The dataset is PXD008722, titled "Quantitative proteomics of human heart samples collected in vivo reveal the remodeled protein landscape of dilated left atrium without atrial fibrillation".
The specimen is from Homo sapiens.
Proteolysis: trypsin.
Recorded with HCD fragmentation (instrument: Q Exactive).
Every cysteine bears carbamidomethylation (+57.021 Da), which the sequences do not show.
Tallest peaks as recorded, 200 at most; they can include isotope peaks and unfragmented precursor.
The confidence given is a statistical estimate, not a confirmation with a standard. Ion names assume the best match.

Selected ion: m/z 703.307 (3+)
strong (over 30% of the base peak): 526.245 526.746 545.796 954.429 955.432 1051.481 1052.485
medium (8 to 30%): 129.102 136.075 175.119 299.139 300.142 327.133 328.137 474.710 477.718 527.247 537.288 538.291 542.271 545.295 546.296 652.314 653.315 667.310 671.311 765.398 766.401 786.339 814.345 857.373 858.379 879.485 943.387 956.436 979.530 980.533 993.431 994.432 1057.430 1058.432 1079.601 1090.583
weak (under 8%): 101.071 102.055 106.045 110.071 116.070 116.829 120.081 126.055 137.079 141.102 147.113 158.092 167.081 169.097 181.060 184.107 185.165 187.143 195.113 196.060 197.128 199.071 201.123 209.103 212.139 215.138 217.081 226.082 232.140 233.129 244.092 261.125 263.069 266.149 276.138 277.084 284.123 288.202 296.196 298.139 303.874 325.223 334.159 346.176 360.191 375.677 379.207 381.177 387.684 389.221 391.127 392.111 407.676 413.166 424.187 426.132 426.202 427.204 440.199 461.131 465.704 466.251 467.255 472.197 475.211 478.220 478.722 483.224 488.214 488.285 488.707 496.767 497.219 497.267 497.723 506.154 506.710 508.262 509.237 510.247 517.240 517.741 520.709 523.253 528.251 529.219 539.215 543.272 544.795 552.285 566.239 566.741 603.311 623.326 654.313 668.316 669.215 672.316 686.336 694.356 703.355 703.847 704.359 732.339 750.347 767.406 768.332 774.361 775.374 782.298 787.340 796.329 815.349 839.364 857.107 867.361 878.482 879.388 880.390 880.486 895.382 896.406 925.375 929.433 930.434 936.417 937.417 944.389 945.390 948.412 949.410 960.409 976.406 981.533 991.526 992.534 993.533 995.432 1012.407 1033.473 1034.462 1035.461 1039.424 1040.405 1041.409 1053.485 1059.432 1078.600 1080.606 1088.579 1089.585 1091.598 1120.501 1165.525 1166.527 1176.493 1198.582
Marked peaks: y1 (175.119), y2 (232.140), y3 (379.207), y4 (542.271), y5 (671.311), y6 (786.339), y7 (857.373), y8 (954.429), y8++ (477.718), y9 (1051.481), y9++ (526.245), y10 (1165.525), b2 (276.138), b3 (389.221), b3++ (195.113), b4 (552.285), b5 (667.310), b5++ (334.159), b6 (814.345), b6++ (407.676), b7 (943.387), b7++ (472.197), b8 (1057.430), b8++ (529.219), y1-NH3 (158.092), y6-H2O (768.332), y7-H2O (839.364), y8-H2O (936.417), y9-H2O (1033.473), y9-NH3 (1034.462), y9-H2O++ (517.240), b2-CH4SO (212.139), b3-CH4SO (325.223), b4-CH4SO (488.285), b5-CH4SO (603.311), b6-CH4SO (750.347), b6-H2O (796.329), b7-CH4SO (879.388), b7-H2O (925.375), b8-CH4SO (993.431), b8-H2O (1039.424), b8-NH3 (1040.405), b8-NH3++ (520.709), internal PA-CO (141.102), internal PA (169.097), internal EN-H2O (226.082), internal M[+15.9949]L-CO (233.129), internal EN (244.092), internal M[+15.9949]L (261.125), internal DM[+15.9949] (263.069), internal PPA (266.149), internal M[+15.9949]E (277.084), internal PAD (284.123), internal PPAD (381.177), internal M[+15.9949]EN (391.127), internal DM[+15.9949]E (392.111), internal PADE (413.166), internal M[+15.9949]LY (424.187), internal YDM[+15.9949] (426.132), internal DM[+15.9949]EN (506.154), internal M[+15.9949]LYD (539.215), E immonium (102.055), F immonium (120.081), Y immonium (136.075), Y immonium M+1 (137.079), y8++ M+1 (478.220), y8++ M+2 (478.722), y9-H2O++ M+1 (517.741), y9++ M+1 (526.746), y4 M+1 (543.272), b5 M+1 (668.316), y5 M+1 (672.316), y6 M+1 (787.340), b6 M+1 (815.349), y7 M+1 (858.379), b7-CH4SO M+1 (880.390), y8-H2O M+1 (937.417), b7 M+1 (944.389), b7 M+2 (945.390), y8 M+1 (955.432), y8 M+2 (956.436), b8-CH4SO M+1 (994.432), b8-CH4SO M+2 (995.432), y9-NH3 M+1 (1035.461), b8-NH3 M+1 (1041.409), y9 M+1 (1052.485), y9 M+2 (1053.485), b8 M+1 (1058.432), b8 M+2 (1059.432), y10 M+1 (1166.527)
Candidate peptides:
* KM[+15.9949]LYDM[+15.9949]ENPPADEYFGR	99%
Molecular formula: C92H134N22O31S2 | Bonds covered: 15 of 16 | Order taken from the database: K1-M2
Probable co-eluting peptide: YYVTIIDAPGHR, 2+, precursor 702.87. Ions: b2 (327.133), b3 (426.202), y4 (466.251), b4 (527.247), y5 (537.288), y6 (652.314), y7 (765.398), y8 (878.482), y9 (979.530), y10 (1078.600)